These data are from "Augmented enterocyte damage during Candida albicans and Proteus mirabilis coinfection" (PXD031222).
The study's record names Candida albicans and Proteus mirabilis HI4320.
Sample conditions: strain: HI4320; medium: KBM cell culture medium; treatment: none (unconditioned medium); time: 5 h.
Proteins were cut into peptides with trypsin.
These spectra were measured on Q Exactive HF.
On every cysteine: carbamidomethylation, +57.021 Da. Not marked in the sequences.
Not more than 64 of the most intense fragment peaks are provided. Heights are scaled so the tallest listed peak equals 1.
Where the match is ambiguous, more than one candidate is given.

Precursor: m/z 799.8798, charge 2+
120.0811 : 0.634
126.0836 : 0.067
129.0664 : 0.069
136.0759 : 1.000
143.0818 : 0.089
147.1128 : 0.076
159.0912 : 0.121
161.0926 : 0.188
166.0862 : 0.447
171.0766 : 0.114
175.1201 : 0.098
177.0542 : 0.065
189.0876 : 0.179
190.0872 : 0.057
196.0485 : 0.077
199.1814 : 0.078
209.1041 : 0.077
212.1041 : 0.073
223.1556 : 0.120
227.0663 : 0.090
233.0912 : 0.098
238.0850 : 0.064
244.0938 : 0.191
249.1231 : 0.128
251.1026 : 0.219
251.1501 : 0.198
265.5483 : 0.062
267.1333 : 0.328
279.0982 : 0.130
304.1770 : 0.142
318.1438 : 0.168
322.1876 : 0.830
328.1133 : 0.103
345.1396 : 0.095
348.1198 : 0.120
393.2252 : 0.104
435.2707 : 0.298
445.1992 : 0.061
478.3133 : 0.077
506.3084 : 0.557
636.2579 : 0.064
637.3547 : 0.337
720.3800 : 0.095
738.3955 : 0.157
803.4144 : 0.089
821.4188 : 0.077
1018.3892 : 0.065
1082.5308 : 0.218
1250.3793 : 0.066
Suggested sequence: LAHLAMTTQDYSTF (secure)
Precursor mass error: +0.3 ppm
Interpreted peaks:
- y1, 166.0862
- y2, 267.1333
- b3, 322.1876
- b4, 435.2707
- b5, 506.3084
- b6, 637.3547
- b7, 738.3955
- b10, 1082.5308
- y2-H2O, 249.1231
- b3-H2O, 304.1770
- b7-H2O, 720.3800
- a5, 478.3133
- int. ST-CO, 161.0926
- int. ST-H2O, 171.0766
- int. ST, 189.0876
- int. AH, 209.1041
- int. HL-CO, 223.1556
- int. YS-H2O, 233.0912
- int. QD, 244.0938
- int. YS, 251.1026
- int. HL, 251.1501
- int. DY, 279.0982
- int. TQD, 345.1396
- int. AHLA, 393.2252
- Imm-F, 120.0811
- Imm-Y, 136.0759